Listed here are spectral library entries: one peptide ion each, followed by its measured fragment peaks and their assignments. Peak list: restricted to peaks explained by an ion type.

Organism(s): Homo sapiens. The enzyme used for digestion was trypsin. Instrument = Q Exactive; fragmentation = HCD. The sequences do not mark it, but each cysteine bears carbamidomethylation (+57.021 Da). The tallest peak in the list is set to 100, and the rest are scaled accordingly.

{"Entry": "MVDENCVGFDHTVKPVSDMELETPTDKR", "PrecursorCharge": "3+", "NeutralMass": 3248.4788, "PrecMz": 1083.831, "ions": {"231.116": [16, "b2"], "245.076": [9, "internal DE"], "303.214": [100, "y2"], "346.143": [15, "b3"], "359.120": [8, "internal DEN"], "399.187": [7, "internal PVSD"], "475.185": [6, "b4"], "519.149": [4, "internal DENC"], "589.228": [7, "b5"], "616.341": [25, "y5"], "659.266": [5, "internal PVSDME"], "717.389": [27, "y6"], "749.262": [9, "b6"], "809.392": [18, "y14++"], "846.432": [22, "y7"], "873.439": [12, "y15++"], "959.518": [24, "y8"], "1042.031": [11, "y18++"], "1078.169": [7, "parent-NH3+++"], "1088.558": [14, "y9"], "1173.073": [4, "y20++"], "1193.080": [7, "y21-NH3++"], "1201.591": [22, "y21++"], "1219.600": [18, "y10"], "1251.129": [10, "y22++"], "1304.506": [4, "b11"], "1331.143": [6, "y23++"], "1334.623": [8, "y11"], "1405.555": [6, "b12"], "1421.657": [18, "y12"], "1443.666": [6, "y25-H2O++"], "1486.615": [5, "b13-H2O"], "1487.608": [5, "b13-NH3"], "1501.689": [6, "y26-NH3++"], "1504.619": [12, "b13"], "1510.197": [10, "y26++"], "1617.782": [44, "y14"], "1632.719": [9, "b14"], "1745.872": [8, "y15"]}}
Confidence: 99%